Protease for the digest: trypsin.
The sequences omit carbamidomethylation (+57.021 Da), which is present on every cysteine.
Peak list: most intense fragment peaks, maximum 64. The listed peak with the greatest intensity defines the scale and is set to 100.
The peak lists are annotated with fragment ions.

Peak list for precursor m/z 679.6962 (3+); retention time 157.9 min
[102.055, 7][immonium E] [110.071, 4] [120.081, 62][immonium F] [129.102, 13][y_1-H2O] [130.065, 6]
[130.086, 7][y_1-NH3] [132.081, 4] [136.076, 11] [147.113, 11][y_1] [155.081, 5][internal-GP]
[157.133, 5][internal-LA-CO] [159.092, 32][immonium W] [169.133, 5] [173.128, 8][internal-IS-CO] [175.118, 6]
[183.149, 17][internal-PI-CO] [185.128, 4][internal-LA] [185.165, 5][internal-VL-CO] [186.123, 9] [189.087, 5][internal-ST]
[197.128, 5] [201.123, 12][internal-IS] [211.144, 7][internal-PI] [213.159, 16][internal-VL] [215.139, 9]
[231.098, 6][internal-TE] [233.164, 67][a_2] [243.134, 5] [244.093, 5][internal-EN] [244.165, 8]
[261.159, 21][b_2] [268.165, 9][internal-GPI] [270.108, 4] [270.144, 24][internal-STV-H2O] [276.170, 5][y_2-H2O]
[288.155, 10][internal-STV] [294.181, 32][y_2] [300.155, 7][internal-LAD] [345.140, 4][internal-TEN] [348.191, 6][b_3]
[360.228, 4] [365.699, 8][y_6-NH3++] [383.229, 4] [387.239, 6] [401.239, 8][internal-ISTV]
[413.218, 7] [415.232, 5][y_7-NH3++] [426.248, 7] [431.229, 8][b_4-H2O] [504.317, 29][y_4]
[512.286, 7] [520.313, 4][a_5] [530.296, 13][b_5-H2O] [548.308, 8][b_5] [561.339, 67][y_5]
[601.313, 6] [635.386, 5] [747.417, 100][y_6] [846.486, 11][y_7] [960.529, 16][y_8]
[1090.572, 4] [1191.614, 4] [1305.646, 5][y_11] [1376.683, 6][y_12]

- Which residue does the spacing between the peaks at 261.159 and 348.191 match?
  The separation is 87.032, consistent with serine (S) at residue mass 87.032.

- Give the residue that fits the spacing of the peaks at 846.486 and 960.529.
  They sit 114.043 apart, and that matches asparagine (N) (residue mass 114.043).

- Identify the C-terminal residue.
  Lysine, K.

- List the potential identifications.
  FISTVLADTENVWGPIFK
Estimated probability: 0.99